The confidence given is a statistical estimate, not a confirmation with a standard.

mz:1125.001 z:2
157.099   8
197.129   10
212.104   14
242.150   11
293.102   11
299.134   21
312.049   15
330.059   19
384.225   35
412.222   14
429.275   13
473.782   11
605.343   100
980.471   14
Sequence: SPNIYFADVM[Oxidation]DGEEEFIEK
Confidence: 0.60
Neutral mass: 2247.987 Da
Interpreted peaks: 384.225 (a4) | 299.134 (b3) | 980.471 (y8) | 412.222 (b4) | 157.099 (a2)

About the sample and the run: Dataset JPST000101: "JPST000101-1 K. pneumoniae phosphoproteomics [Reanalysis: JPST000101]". Sample source (organism): Klebsiella pneumoniae. Sample conditions: extract: phosphopeptide enrichment. The protein sample was treated with trypsin for digestion. Analysis was carried out on TripleTOF 5600.